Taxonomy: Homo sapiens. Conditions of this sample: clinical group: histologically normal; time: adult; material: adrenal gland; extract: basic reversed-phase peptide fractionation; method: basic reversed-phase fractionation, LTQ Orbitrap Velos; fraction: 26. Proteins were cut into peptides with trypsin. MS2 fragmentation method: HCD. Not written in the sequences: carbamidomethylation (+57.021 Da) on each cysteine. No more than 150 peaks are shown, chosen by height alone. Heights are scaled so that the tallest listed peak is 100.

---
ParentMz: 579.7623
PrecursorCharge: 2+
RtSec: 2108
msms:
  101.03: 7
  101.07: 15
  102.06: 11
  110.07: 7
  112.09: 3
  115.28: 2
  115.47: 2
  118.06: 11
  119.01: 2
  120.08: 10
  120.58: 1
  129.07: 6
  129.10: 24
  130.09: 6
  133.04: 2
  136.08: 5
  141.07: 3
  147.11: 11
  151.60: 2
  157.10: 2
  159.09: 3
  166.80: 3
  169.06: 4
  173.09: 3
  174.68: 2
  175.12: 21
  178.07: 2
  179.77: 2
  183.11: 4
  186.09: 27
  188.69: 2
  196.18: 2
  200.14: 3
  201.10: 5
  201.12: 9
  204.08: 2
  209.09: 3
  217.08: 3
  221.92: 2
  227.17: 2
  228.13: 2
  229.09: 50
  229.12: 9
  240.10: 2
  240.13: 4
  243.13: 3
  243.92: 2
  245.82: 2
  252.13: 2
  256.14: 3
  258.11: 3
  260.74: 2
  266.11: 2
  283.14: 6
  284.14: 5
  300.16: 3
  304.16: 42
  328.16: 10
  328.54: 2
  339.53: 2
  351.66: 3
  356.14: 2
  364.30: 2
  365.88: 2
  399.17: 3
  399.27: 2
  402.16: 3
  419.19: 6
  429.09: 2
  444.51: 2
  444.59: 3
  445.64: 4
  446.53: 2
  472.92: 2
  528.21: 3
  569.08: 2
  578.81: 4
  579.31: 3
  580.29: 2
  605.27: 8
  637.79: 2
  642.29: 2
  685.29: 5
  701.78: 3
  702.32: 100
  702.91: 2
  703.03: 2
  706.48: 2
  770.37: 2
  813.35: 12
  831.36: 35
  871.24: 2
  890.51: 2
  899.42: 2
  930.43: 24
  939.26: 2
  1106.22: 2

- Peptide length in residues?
  It has 9 residues.

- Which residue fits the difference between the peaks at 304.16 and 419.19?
  A difference of 115.03 is observed; it matches aspartate (D), residue mass 115.03.

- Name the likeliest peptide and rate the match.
  (carb)-GQVEPWDER [0.99]

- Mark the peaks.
  b(1) at 101.03 | immonium Q at 101.07 | immonium E at 102.06 | immonium R-NH3 at 112.09 | immonium W at 159.09 | y(1) at 175.12 | int QV-CO at 200.14 | a(2) at 201.10 | int VE-CO at 201.12 | int QV at 228.13 | b(2) at 229.09 | int VE at 229.12 | int PW-CO at 256.14 | int PW at 284.14 | a(3) at 300.16 | y(2) at 304.16 | b(3) at 328.16 | y(5)++ at 351.66 | int PWD at 399.17 | y(3)-NH3 at 402.16 | y(3) at 419.19 | int EPWD at 528.21 | y(4) at 605.27 | y(5)-NH3 at 685.29 | y(5) at 702.32 | y(6)-H2O at 813.35 | y(6) at 831.36 | y(7) at 930.43

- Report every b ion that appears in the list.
  b1, b2 and b3.

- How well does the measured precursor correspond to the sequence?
  Theoretical m/z = 579.7624, thus error = -0.1 ppm.